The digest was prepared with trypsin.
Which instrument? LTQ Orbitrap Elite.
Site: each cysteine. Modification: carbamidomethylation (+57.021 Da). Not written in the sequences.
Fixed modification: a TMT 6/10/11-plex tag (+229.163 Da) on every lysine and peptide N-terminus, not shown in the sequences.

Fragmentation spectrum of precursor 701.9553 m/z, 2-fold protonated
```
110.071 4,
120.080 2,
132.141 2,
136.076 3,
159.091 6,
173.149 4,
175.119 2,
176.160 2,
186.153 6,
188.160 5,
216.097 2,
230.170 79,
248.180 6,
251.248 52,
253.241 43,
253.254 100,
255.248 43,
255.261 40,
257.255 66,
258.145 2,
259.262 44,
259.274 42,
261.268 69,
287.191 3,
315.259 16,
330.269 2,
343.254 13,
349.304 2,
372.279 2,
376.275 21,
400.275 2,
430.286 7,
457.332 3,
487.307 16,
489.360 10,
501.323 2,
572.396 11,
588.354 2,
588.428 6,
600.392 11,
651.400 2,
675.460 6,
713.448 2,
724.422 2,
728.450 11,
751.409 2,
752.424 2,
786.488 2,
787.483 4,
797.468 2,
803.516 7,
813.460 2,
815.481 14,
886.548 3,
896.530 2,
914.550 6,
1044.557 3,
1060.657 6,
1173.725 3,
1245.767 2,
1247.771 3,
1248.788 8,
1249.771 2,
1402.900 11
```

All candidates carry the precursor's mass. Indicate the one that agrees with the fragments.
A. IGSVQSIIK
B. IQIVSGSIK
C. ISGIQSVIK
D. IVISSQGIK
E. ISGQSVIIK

C = ISGIQSVIK. For the b and y ions, the match counts are 7 for A, 5 for B, 13 for C, 5 for D and 7 for E.

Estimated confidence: almost certain, 99%
Interpreted peaks: 376.28 [y1] | 489.36 [y2] | 588.43 [y3] | 675.46 [y4] | 803.52 [y5] | 1060.66 [y8] | 343.25 [b1] | 430.29 [b2] | 487.31 [b3] | 600.39 [b4] | 728.45 [b5] | 815.48 [b6] | 914.55 [b7] | 786.49 [y5-NH3] | 797.47 [b6-H2O] | 315.26 [a1] | 572.40 [a4] | 787.48 [a6] | 1402.90 [prec] | 230.17 [whole tag]